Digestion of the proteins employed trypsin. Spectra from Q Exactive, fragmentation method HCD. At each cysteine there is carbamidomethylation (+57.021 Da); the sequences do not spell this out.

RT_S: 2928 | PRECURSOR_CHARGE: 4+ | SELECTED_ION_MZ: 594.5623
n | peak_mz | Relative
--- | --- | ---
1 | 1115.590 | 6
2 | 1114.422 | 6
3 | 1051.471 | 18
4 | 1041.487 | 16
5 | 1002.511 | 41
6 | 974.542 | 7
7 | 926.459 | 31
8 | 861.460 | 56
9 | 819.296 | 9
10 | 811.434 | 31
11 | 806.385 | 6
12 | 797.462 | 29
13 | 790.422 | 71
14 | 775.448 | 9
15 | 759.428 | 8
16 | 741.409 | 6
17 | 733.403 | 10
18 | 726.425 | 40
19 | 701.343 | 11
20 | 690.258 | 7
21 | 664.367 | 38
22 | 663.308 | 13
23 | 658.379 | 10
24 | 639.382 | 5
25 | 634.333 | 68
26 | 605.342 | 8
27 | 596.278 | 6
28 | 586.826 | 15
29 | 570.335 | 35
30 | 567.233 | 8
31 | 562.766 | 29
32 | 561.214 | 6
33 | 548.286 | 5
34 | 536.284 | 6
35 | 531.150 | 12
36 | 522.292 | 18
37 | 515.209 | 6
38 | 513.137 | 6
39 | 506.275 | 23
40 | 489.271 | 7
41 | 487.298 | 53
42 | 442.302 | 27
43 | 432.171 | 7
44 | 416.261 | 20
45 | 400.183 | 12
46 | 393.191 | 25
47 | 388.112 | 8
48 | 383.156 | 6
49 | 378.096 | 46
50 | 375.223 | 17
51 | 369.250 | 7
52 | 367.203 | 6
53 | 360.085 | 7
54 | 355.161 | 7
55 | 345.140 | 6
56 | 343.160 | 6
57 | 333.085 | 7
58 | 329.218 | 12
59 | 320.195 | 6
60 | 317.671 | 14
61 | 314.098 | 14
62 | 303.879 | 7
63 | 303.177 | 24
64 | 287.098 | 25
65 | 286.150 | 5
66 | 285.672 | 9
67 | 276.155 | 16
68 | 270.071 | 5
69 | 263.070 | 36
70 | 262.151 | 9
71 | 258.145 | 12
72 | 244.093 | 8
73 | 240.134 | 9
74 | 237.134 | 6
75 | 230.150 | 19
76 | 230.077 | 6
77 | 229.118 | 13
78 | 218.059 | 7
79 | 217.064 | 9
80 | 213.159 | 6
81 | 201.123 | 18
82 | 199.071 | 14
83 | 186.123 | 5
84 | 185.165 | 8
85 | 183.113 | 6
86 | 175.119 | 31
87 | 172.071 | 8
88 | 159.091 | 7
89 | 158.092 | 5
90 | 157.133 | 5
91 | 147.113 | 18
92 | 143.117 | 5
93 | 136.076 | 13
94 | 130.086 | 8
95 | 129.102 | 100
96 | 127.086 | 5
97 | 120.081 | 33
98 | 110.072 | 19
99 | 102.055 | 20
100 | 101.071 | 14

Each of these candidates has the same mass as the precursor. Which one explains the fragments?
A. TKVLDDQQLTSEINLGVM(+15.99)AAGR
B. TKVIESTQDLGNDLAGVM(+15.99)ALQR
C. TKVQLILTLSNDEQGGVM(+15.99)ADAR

Option: B; peptide: TKVIESTQDLGNDLAGVM(+15.99)ALQR. Counting the matched b and y ions gives 6 for A, 19 for B and 3 for C.

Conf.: high, 99%
Peak annotations: y(7) = 790.422, y(5) = 634.333, y(8) = 861.460, y(4) = 487.298, b(9) = 1002.511, y(7)-64 = 726.425, y(5)-64 = 570.335, y(1) = 175.119, y(8)-64 = 797.462, b(4) = 442.302, int(GND) = 287.098, y(2) = 303.177, y(3) = 416.261, E immonium = 102.055, b(2) = 230.150, y(5)^2+ = 317.671, Q immonium = 101.071, b(3) = 329.218, int(DLGN) = 400.183, b(13)^2+ = 701.343, b(6) = 658.379, y(6) = 733.403, y(5)-64^2+ = 285.672, b(7) = 759.428, int(STQD) = 432.171, y(9) = 974.542, y(6)^2+ = 367.203, int(TQD) = 345.140, b(10) = 1115.590, int(NDL) = 343.160, b(7)-18 = 741.409, y(10)-18^2+ = 536.284, y(1)-17 = 158.092, y(2)-17 = 286.150